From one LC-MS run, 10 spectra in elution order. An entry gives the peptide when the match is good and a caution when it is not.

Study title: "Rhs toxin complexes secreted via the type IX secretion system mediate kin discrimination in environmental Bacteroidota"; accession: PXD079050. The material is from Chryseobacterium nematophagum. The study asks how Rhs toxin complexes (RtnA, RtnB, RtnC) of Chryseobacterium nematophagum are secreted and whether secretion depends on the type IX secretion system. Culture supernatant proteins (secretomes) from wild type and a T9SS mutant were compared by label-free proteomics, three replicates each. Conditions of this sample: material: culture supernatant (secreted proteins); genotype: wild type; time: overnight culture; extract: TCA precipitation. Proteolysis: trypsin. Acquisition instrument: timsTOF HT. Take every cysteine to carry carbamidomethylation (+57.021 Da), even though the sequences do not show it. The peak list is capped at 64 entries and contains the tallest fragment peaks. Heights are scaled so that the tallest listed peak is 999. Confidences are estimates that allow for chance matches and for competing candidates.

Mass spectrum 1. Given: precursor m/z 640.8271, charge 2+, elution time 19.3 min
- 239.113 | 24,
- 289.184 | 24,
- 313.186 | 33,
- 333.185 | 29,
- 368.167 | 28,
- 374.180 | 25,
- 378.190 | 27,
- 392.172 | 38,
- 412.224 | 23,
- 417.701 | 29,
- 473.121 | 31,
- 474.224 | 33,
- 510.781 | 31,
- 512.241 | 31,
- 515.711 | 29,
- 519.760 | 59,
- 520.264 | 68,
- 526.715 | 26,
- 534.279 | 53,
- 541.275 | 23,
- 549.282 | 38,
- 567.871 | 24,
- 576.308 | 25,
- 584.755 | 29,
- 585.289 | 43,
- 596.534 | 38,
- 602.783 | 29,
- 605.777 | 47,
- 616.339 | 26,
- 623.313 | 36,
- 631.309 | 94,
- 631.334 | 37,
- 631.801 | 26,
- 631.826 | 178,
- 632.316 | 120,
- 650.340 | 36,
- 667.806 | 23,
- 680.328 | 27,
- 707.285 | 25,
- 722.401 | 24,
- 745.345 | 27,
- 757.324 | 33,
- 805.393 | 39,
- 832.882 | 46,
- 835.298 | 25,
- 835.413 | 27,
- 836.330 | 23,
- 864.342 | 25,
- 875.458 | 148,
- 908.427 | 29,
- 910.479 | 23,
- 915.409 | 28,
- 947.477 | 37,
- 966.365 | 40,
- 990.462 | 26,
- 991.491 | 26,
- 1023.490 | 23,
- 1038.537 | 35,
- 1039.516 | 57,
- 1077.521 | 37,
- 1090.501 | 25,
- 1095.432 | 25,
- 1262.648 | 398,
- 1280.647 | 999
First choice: ELYNKNSVEGK
Certainty: 0.90
Theoretical neutral mass: 1279.6408 Da
Share of listed intensity explained: 47%
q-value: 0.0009
Order not shown by the fragments: N4-E9, G10-K11
Explained peaks: 875.458: y8 | 1038.537: y9 | 519.760: y9^2 | 576.308: y10^2 | 1077.521: b9 | 631.309: b5-NH3 | 745.345: b6-NH3 | 631.826: precursor-H2O^2 | 632.316: precursor-NH3^2 | 1280.647: precursor | 520.264: y9^2+i

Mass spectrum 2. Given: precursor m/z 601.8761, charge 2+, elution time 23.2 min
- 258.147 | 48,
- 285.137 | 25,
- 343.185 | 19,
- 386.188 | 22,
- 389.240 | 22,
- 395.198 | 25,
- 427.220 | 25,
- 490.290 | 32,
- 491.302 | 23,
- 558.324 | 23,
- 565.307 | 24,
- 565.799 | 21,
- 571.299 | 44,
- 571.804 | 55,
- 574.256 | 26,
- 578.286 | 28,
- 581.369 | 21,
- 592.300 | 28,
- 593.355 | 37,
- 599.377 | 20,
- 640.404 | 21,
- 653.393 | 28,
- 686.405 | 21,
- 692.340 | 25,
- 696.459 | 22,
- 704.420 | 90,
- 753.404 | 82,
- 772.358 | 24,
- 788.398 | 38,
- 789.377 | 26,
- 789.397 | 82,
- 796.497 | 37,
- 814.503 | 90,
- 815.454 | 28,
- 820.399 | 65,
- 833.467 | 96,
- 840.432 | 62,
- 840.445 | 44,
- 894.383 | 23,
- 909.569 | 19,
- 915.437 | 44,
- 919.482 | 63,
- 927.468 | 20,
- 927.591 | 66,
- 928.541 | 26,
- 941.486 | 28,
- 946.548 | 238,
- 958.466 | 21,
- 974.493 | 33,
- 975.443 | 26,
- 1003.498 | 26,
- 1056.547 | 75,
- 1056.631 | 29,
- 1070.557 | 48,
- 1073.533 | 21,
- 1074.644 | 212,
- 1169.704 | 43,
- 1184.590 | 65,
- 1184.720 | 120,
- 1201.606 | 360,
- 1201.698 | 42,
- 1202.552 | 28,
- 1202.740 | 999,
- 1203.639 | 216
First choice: KKLETITIEK
Certainty: 0.99
Theoretical neutral mass: 1201.7282 Da
Share of listed intensity explained: 48%
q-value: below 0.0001
Order not shown by the fragments: T5-I6
Explained peaks: 389.240: y3 | 490.290: y4 | 704.420: y6 | 833.467: y7 | 946.548: y8 | 1074.644: y9 | 814.503: b7 | 927.591: b8 | 1056.631: b9 | 258.147: y2-H2O | 686.405: y6-H2O | 815.454: y7-H2O | 928.541: y8-H2O | 796.497: b7-H2O | 593.355: precursor-NH3^2 | 1202.740: precursor

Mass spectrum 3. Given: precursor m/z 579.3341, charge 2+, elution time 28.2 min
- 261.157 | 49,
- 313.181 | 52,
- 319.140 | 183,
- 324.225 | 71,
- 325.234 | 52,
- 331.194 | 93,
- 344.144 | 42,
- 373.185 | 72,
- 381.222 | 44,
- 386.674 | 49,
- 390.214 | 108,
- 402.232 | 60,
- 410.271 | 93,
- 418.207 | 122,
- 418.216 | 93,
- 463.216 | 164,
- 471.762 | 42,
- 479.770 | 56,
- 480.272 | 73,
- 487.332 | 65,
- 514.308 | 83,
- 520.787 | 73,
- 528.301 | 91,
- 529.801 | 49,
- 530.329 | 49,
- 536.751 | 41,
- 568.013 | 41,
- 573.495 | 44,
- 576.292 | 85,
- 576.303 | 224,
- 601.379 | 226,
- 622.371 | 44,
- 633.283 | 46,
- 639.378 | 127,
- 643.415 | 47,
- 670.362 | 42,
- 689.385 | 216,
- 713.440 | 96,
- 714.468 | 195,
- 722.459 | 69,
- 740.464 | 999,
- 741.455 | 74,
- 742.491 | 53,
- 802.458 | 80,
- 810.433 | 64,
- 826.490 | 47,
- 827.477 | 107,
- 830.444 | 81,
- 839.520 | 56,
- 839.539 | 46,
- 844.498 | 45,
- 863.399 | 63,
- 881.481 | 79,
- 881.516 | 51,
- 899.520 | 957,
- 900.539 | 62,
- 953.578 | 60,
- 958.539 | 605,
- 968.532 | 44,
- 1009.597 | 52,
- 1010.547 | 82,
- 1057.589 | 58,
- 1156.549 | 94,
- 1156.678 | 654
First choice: FGNVPLKAPSK
Certainty: 0.99
Theoretical neutral mass: 1156.6604 Da
Share of listed intensity explained: 25%
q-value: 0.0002
Order not shown by the fragments: F1-G2, P9-K11
Explained peaks: 331.194: y3 | 402.232: y4 | 530.329: y5 | 643.415: y6 | 740.464: y7 | 839.539: y8 | 953.578: y9 | 319.140: b3 | 418.207: b4 | 827.477: b8 | 313.181: y3-H2O | 722.459: y7-H2O | 390.214: a4

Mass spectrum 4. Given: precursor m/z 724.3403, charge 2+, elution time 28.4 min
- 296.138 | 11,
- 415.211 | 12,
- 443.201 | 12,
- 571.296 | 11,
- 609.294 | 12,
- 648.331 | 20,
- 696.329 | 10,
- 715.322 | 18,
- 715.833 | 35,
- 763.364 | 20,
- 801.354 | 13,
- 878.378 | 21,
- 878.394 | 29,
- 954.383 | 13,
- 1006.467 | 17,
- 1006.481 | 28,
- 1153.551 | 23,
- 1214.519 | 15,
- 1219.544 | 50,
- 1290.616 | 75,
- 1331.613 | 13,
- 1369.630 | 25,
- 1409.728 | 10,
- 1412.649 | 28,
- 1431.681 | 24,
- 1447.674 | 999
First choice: DIHKDMLDMDSK
Certainty: 0.90
Theoretical neutral mass: 1446.6483 Da
Share of listed intensity explained: 7%
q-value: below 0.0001
Order not shown by the fragments: D1-I2, H3-K4, M6-D10, S11-K12
Explained peaks: 954.383: y8 | 1219.544: y10 | 609.294: b5 | 1214.519: b10 | 715.322: precursor-H2O^2

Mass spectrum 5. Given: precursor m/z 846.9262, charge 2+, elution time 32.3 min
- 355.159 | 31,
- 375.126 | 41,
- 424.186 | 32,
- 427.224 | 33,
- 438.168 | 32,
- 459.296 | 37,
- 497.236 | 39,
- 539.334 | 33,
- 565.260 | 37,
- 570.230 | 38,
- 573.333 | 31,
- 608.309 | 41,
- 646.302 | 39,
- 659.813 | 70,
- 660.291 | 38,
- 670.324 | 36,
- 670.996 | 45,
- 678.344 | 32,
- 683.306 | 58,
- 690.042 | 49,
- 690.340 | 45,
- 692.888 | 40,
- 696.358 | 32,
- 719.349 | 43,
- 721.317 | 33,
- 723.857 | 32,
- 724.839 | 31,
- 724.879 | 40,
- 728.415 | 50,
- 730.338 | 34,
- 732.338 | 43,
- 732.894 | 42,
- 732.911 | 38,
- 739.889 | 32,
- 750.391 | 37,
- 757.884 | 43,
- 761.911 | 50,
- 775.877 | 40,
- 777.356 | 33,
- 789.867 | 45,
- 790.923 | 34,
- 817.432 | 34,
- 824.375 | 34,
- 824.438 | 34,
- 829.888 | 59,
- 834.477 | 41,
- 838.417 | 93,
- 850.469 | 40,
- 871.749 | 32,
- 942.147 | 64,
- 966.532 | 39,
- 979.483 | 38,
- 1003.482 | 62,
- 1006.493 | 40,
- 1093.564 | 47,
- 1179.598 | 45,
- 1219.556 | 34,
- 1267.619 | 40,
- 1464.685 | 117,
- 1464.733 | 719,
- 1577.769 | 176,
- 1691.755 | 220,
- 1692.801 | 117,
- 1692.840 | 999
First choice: DLPTSSIENYNPSKK
Certainty: 0.90
Theoretical neutral mass: 1691.8366 Da
Share of listed intensity explained: 43%
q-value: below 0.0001
Order not shown by the fragments: D1-L2, P3-T4, S6-I7, E8-Y10, P12-K15
Explained peaks: 459.296: y4 | 573.333: y5 | 979.483: y8 | 1179.598: y10 | 1464.733: y13 | 427.224: b4 | 723.857: y13-H2O^2 | 696.358: b7-H2O | 838.417: precursor-NH3^2 | 1692.840: precursor

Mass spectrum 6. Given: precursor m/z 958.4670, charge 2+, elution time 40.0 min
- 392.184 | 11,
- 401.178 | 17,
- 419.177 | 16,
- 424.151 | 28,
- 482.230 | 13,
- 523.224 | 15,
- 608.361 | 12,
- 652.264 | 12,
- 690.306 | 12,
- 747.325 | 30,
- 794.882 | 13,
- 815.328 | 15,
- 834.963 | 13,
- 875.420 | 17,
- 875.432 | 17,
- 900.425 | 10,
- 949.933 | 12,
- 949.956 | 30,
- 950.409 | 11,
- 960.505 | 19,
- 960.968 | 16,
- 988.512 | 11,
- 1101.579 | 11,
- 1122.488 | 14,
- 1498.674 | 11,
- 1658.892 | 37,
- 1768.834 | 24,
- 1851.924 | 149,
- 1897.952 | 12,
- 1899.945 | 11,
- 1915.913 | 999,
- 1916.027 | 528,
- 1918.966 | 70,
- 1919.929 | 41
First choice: FM[Oxidation]EVYELLKGNGQEDK
Certainty: 0.90
Theoretical neutral mass: 1914.9033 Da
Share of listed intensity explained: 53%
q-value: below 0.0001
Order not shown by the fragments: M2-E3, Y5-E6, N11-K16
Explained peaks: 690.306: y6 | 747.325: y7 | 875.420: y8 | 988.512: y9 | 1101.579: y10 | 1768.834: y15 | 424.151: b3 | 523.224: b4 | 815.328: b6 | 949.956: precursor-NH3^2 | 1915.913: precursor

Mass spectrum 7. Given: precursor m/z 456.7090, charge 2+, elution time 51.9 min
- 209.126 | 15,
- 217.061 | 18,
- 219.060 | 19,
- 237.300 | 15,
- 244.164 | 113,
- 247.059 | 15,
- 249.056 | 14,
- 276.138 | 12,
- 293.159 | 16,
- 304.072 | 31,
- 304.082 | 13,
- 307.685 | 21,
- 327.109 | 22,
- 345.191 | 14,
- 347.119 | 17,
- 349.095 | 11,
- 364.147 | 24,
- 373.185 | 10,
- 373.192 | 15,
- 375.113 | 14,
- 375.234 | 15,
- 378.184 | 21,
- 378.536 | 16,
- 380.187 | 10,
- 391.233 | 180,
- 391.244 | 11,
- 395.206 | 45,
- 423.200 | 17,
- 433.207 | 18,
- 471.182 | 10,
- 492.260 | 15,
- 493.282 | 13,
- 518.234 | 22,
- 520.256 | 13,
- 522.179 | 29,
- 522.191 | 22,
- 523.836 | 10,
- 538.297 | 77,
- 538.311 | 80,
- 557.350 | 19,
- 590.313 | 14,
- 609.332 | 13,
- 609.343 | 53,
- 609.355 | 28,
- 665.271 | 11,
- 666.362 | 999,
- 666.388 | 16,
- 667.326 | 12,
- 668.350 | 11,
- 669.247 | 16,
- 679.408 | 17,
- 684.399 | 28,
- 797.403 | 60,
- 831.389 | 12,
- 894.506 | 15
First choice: DMMTISSK
Certainty: 0.30
Other candidates: none of these, 0.70
Explained peaks: 666.362: y6 | 797.403: y7

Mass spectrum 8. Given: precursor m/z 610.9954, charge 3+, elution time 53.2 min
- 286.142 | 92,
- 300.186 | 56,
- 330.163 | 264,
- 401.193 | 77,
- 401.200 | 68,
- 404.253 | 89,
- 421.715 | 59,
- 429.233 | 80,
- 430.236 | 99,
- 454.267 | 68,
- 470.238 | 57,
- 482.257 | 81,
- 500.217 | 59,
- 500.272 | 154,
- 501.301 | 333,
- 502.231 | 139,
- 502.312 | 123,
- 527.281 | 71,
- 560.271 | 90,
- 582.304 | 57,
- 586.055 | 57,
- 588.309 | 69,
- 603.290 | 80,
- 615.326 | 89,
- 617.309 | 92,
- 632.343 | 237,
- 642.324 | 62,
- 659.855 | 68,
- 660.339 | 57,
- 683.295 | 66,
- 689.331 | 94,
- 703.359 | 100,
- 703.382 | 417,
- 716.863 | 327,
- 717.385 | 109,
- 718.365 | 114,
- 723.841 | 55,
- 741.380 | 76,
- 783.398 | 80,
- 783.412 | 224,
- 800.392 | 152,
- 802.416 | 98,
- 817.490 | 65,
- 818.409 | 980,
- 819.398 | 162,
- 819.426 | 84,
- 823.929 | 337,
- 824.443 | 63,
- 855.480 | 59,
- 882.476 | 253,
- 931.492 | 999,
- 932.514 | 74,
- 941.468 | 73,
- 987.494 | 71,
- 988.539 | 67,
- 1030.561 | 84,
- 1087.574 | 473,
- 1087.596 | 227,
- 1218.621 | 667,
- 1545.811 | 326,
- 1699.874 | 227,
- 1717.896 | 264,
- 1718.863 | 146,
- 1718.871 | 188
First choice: IATLDVMGVLDAMPEKK
Certainty: 0.99
Theoretical neutral mass: 1829.9631 Da
Share of listed intensity explained: 64%
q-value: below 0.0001
Order not shown by the fragments: D5-V6, E15-K17
Explained peaks: 404.253: y3 | 501.301: y4 | 632.343: y5 | 703.382: y6 | 818.409: y7 | 931.492: y8 | 1030.561: y9 | 1087.574: y10 | 1218.621: y11 | 716.863: y13^2 | 1545.811: y14 | 823.929: y15^2 | 1717.896: y16 | 800.392: y7-H2O | 401.193: y7-NH3^2 | 1699.874: y16-H2O | 783.412: b8-H2O | 882.476: b9-H2O | 330.163: int(TLD) | 401.200: int(ATLD) | 429.233: int(TLDV)

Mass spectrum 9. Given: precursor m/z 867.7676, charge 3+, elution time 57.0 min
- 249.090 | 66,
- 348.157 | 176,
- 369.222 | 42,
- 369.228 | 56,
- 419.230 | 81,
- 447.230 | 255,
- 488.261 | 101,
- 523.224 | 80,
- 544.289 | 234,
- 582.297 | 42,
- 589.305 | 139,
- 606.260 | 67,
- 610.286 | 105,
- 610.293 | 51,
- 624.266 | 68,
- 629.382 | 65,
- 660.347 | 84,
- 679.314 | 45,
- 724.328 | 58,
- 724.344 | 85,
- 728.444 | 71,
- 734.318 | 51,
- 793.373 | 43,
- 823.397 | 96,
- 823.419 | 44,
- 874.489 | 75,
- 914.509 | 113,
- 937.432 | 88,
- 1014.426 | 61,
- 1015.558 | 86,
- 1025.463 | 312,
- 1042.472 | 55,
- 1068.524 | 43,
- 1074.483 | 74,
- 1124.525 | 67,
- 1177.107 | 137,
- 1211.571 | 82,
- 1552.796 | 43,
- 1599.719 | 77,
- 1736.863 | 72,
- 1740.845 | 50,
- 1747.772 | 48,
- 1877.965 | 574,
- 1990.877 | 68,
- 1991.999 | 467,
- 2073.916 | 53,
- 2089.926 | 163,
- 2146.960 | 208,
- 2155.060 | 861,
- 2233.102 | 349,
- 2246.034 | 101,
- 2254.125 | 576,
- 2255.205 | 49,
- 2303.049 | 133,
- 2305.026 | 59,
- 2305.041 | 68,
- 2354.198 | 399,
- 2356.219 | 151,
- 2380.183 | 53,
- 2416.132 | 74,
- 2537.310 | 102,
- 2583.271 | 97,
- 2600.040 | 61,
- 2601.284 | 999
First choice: TM[Oxidation]VVYNPDITNYIVRFDPNWK
Certainty: 0.90
Theoretical neutral mass: 2600.2733 Da
Share of listed intensity explained: 50%
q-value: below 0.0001
Order not shown by the fragments: T1-M2, P7-I9, T10-D17, N19-K21
Explained peaks: 544.289: y4 | 1552.796: y12 | 1877.965: y15 | 1991.999: y16 | 2254.125: y18 | 1177.107: y19^2 | 249.090: b2 | 348.157: b3 | 447.230: b4 | 610.293: b5 | 724.328: b6 | 2155.060: b18 | 660.347: y10-H2O^2 | 419.230: a4 | 582.297: a5 | 2601.284: precursor

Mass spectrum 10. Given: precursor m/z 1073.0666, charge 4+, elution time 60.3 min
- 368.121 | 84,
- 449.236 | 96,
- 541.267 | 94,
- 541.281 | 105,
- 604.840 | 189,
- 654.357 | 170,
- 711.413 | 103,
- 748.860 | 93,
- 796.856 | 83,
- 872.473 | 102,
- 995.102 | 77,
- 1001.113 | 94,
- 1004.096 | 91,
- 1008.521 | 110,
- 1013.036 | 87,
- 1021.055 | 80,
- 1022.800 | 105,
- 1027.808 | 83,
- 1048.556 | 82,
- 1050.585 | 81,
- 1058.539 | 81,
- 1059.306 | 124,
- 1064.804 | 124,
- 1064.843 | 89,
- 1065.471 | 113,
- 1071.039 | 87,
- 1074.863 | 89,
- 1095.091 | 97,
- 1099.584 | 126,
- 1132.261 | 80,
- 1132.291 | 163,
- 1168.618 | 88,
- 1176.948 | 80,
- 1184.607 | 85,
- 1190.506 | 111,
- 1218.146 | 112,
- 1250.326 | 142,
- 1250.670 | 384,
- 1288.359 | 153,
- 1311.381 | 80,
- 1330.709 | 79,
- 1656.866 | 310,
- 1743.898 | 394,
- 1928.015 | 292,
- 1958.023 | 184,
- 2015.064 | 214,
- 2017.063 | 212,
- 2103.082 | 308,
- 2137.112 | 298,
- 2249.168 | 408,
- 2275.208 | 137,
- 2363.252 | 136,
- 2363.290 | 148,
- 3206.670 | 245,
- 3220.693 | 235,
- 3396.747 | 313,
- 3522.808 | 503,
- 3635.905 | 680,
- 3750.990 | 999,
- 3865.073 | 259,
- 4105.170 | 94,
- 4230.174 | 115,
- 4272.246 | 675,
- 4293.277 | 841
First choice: ANNQIILQTSTPKLEEFIFSGTISGIYDPNGKAPVNINGK
Certainty: 0.90
Theoretical neutral mass: 4288.2380 Da
Share of listed intensity explained: 37%
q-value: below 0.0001
Order not shown by the fragments: A1-N3, Q4-I5, T9-S10, P12-F17, F19-S20, T22-I23, G25-D28, P29-K40
Explained peaks: 604.840: y12^2 | 1656.866: y16 | 1743.898: y17 | 1958.023: y19 | 2015.064: y20 | 2249.168: y22 | 3206.670: y30 | 1132.261: y32^3 | 3522.808: y33 | 3635.905: y34 | 1250.326: y35^3 | 1330.709: y37^3 | 541.267: b5 | 654.357: b6 | 1184.607: b11 | 1928.015: b17 | 1021.055: b18^2 | 2275.208: b20 | 1250.670: y35^3+i